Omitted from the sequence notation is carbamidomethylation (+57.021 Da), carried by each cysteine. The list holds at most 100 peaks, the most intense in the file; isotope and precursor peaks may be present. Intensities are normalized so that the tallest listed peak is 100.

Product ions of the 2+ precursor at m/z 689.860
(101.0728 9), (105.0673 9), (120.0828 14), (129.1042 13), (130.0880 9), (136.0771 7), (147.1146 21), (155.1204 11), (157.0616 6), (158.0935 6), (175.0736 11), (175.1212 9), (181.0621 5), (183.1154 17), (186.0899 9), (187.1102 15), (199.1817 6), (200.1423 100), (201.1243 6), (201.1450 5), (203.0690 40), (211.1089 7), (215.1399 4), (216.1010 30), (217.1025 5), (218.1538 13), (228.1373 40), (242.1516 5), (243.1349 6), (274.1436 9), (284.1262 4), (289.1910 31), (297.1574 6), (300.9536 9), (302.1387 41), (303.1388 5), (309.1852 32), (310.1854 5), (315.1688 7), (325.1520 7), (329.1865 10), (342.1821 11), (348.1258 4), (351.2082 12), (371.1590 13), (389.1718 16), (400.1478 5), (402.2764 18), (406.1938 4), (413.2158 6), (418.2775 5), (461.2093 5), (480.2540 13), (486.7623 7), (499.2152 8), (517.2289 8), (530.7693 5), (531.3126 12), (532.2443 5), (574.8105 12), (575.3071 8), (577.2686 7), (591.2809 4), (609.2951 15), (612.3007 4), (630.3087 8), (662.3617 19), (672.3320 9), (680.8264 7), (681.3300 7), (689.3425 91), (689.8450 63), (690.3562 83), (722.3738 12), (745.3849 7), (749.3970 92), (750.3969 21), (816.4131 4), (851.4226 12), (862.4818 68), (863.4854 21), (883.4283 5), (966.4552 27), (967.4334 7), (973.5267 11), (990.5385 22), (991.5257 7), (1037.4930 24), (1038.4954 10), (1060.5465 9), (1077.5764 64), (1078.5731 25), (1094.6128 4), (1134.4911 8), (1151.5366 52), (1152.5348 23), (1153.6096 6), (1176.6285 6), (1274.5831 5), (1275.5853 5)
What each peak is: 147.11 (y1+) | 218.15 (y2+) | 289.19 (y3+) | 402.28 (y4+) | 662.36 (y6+) | 749.40 (y7+) | 862.48 (y8+) | 990.54 (y9+) | 1077.58 (y10+) | 203.07 (b2+) | 302.14 (b3+) | 389.17 (b4+) | 517.23 (b5+) | 129.10 (y1-H2O+) | 130.09 (y1-NH3+) | 200.14 (y2-H2O+) | 201.12 (y2-NH3+) | 1060.55 (y10-NH3+) | 284.13 (b3-H2O+) | 371.16 (b4-H2O+) | 612.30 (b6-H2O+) | 175.07 (a2+) | 274.14 (a3+) | 187.11 (internal VS) | 215.14 (internal EI-CO) | 216.10 (internal SQ) | 242.15 (internal QL) | 243.13 (internal EI) | 297.16 (internal VSQ-H2O) | 315.17 (internal VSQ) | 329.19 (internal SQL) | 348.13 (internal SME) | 461.21 (internal LSME) | 101.07 (imm Q) | 201.15 (y2-H2O+ iso1) | 217.10 (internal SQ iso1) | 303.14 (b3+ iso1) | 750.40 (y7+ iso1) | 863.49 (y8+ iso1) | 1078.57 (y10+ iso1)
Proposed peptide: SDVSQLSMEIAAK (prob. 99%)
Modified residues: none
Protein match: ATP synthase subunit b (atpF, A0A4R9CM30)
Protein positions: 130-142
Protein's organism: Carnobacterium divergens
Observed mass: 1377.705 Da
Probable co-eluting peptide: NLNADEIEEGFK, 2+, precursor 689.84. Ions: 228.14 (b2+) | 342.18 (b3+) | 351.21 (y3+) | 480.25 (y4+) | 609.30 (y5+) | 851.42 (y7+) | 966.46 (y8+) | 1037.49 (y9+) | 1151.54 (y10+)

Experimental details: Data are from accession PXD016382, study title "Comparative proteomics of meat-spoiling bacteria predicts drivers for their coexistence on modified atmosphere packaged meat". The sample: material: bacterial cells; medium: meat simulation medium; time: exponential growth phase. Digestion: trypsin. Fragmentation: HCD; instrument: Q Exactive HF-X.